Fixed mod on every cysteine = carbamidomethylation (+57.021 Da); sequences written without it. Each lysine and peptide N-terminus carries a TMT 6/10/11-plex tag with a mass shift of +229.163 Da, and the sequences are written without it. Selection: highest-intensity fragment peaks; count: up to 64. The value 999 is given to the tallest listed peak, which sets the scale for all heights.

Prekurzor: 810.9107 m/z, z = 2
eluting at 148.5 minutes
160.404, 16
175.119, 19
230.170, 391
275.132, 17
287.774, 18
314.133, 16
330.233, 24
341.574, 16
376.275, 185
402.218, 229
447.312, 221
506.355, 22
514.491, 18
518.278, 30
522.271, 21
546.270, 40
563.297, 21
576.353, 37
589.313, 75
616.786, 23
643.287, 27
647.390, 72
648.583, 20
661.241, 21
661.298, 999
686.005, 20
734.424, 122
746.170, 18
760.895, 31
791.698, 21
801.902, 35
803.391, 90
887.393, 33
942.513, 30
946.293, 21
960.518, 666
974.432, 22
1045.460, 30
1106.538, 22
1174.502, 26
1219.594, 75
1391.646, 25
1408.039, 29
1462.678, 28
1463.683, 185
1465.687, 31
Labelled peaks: y1 (376.275) | y2 (447.312) | y3 (576.353) | y4 (647.390) | y5 (734.424) | y7 (960.518) | y10 (1219.594) | b2 (402.218) | b4 (546.270) | b5 (661.298) | b7 (887.393) | b8 (974.432) | b9 (1045.460) | b10 (1174.502) | y7-H2O (942.513) | b5-H2O (643.287) | a4 (518.278) | parent-H2O(2+) (801.902) | int(PES) (314.133) | cleaved tag (230.170)
Peptide call: GDGSDPESAEAK, 0.99
Modified residues: only the fixed ones; Elemental formula: C61[13C]8H111N15[15N]2O27; Monoisotopic mass: 1619.8044 Da; Protein: Adrenodoxin reductase (EZY10, A2PZC1); Location: 344-355; Organism: Chlamydomonas reinhardtii; Residues whose order the peaks leave open: G1-D2, G3-S4, P6-E7

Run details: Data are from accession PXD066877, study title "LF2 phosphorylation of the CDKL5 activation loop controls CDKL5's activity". The sample material stems from Chlamydomonas reinhardtii. Recorded for this sample: method: TMT 6-plex, Q Exactive Plus. For digestion, trypsin was used. The method of fragmentation was HCD.